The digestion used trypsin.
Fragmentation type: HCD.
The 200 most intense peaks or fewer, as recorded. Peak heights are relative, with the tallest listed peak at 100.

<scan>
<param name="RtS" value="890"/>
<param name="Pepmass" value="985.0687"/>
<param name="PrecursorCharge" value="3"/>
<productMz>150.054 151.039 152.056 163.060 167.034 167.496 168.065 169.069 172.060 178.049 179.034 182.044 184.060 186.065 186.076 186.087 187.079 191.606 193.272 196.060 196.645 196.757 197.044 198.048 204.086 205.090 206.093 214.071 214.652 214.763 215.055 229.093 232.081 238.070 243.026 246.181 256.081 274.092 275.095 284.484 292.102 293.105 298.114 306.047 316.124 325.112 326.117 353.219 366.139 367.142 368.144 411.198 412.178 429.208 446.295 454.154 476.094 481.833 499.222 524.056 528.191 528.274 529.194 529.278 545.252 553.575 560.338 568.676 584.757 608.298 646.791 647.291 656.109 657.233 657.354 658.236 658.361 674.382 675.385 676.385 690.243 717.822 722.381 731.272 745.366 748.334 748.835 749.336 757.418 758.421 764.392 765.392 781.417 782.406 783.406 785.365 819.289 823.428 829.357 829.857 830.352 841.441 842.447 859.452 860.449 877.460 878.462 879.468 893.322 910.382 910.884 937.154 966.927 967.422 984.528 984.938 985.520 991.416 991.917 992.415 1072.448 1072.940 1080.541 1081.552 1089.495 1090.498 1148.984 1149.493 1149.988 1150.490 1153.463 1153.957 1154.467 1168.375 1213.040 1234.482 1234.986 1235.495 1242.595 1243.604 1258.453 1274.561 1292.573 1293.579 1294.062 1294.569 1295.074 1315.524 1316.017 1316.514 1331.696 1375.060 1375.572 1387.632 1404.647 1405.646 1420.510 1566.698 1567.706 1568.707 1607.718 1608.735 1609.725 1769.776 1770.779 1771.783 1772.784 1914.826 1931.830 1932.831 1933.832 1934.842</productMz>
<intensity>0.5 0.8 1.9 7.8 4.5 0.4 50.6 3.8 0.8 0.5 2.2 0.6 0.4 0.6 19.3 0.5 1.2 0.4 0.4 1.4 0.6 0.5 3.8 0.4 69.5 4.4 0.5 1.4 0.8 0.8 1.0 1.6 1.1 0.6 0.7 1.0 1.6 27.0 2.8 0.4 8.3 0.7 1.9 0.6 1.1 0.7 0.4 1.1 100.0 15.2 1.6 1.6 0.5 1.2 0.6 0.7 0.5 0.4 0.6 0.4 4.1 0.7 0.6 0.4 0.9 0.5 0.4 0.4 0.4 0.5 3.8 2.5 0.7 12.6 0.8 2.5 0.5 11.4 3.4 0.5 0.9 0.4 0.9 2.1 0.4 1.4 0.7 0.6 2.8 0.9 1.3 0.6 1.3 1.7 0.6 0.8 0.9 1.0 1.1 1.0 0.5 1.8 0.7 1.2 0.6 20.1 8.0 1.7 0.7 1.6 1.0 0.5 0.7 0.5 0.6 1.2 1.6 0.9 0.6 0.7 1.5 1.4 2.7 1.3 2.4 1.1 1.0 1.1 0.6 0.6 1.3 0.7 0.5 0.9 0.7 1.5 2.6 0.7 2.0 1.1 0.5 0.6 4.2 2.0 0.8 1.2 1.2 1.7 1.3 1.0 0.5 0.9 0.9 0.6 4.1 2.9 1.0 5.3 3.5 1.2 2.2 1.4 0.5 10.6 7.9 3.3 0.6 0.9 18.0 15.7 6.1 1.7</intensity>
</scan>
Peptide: GGN[Glycan:HexNAc5Hex6NeuAc1]LSVK [0.90]
Mods: an N-glycan of composition HexNAc5Hex6NeuAc1 on N3; Chemical formula: C115H193N15O73; Theoretical neutral mass: 2952.1851 Da; Order not fixed by the main ion series: G1-N3, L4-S5, V6-K7
Peak annotations: 366.14 = oxonium HexHexNAc; 204.09 = oxonium HexNAc; 168.07 = oxonium HexNAc-2H2O; 274.09 = oxonium NeuAc-H2O; 877.46 = Y1+; 186.08 = oxonium HexNAc-H2O; 367.14 = oxonium HexHexNAc 13C; 657.23 = oxonium HexHexNAcNeuAc; 674.38 = Y0+; 292.10 = oxonium NeuAc; 878.46 = Y1+ 13C; 1566.70 = Y5+; 205.09 = oxonium HexNAc 13C; 1404.65 = Y4+; 528.19 = oxonium Hex2HexNAc; 169.07 = oxonium HexNAc-2H2O 13C; 1567.71 = Y5+ 13C; 675.39 = Y0+ 13C; 1405.65 = Y4+ 13C; 275.10 = oxonium NeuAc-H2O 13C; 1080.54 = Y2+; 658.24 = oxonium HexHexNAcNeuAc 13C; 1242.60 = Y3+; 879.47 = Y1+ 13C2; 368.14 = oxonium HexHexNAc 13C2; 411.20 = b(5)-H2O+; 229.09 = b(3)+; 1081.55 = Y2+ 13C; 1568.71 = Y5+ 13C2; 429.21 = b(5)+; 187.08 = oxonium HexNAc-H2O 13C; 1243.60 = Y3+ 13C; 246.18 = y(2)+; 293.11 = oxonium NeuAc 13C; 529.19 = oxonium Hex2HexNAc 13C; 676.39 = Y0+ 13C2; 206.09 = oxonium HexNAc 13C2